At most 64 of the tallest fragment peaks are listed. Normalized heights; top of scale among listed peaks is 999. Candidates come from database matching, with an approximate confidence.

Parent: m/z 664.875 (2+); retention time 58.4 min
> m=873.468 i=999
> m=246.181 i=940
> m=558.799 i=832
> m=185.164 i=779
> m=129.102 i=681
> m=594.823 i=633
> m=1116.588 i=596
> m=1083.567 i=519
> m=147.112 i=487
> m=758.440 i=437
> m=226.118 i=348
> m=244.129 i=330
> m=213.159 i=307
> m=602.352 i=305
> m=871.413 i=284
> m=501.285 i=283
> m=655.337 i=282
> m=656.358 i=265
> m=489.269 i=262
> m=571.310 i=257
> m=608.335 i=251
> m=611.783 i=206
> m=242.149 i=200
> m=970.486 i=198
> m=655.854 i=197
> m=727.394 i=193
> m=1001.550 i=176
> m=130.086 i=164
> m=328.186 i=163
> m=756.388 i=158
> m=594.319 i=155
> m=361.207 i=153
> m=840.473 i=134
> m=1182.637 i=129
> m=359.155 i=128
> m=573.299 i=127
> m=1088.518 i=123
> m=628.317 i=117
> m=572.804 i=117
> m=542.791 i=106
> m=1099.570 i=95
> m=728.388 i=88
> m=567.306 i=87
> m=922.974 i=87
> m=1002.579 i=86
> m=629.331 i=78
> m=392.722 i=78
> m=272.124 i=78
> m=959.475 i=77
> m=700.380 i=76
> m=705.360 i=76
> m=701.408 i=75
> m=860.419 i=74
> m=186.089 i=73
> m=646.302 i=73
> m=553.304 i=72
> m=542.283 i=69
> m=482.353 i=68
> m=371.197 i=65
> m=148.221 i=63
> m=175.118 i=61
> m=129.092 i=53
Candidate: LVDKDGVIQDVK
Confidence in the match: 99%
Other contenders: none
Modified residues: none; Formula: C58H101N15O20; Bonds covered: 11 of 11; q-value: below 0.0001; Taxon: Enterocloster citroniae; Observed mass: 1327.735 Da
Annotated peaks:
* 873.468 = y8
* 246.181 = y2
* 558.799 = y10^2
* 185.164 = a2
* 129.102 = y1-H2O
* 1116.588 = y10
* 1083.567 = b10
* 147.112 = y1
* 758.440 = y7
* 244.129 = int(DK)
* 213.159 = b2
* 602.352 = y5
* 501.285 = y9^2
* 656.358 = precursor-NH3^2
* 489.269 = y4
* 571.310 = b5
* 608.335 = y11^2
* 242.149 = int(IQ)
* 727.394 = b7
* 1001.550 = y9
* 130.086 = y1-NH3
* 328.186 = b3
* 361.207 = y3
* 840.473 = b8
* 1182.637 = b11
* 359.155 = int(DKD)
* 1099.570 = y10-NH3
* 272.124 = int(DGV)
* 701.408 = y6
* 553.304 = b5-H2O
* 542.283 = b10^2

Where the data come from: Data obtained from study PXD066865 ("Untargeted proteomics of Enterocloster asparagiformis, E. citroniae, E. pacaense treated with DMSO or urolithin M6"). The sample: material: cell lysate; treatment: vehicle (DMSO); time: 4 h. The protease here was trypsin. The spectra were recorded on Orbitrap Fusion.